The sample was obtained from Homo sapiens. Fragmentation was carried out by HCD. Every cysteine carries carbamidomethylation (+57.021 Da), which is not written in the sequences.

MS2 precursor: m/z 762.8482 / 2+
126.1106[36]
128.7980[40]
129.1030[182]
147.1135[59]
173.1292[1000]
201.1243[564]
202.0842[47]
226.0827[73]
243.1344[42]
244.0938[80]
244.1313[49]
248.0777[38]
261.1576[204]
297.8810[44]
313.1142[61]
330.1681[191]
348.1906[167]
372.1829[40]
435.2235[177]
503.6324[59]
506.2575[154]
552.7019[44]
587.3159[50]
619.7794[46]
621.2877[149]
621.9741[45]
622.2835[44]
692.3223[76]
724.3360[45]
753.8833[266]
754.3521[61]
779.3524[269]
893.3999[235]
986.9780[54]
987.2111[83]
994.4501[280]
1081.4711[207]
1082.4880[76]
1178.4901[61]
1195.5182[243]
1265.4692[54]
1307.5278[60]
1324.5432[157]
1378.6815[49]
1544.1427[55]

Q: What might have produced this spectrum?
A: SLENSTNSADASSNK, 0.99

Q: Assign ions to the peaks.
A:
mz,ion
147.11,y1
261.16,y2
348.19,y3
435.22,y4
506.26,y5
621.29,y6
692.32,y7
779.35,y8
893.40,y9
994.45,y10
1081.47,y11
1195.52,y12
1324.54,y13
201.12,b2
330.17,b3
129.10,y1-H2O
244.13,y2-NH3
1178.49,y12-NH3
1307.53,y13-NH3
173.13,a2
202.08,NS internal
226.08,EN-H2O internal
243.13,LE internal
244.09,EN internal

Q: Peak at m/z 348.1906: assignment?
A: At m/z 348.1906: y3, corresponding to the last 3 residues (SNK), charge 1+.

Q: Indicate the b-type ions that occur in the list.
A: b2 and b3.

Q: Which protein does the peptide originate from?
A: Ran-binding protein 3 (RANBP3, Q9H6Z4), residues 306 to 320.

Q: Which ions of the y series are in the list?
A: y1, y2, y3, y4, y5, y6, y7, y8, y9, y10, y11, y12 and y13.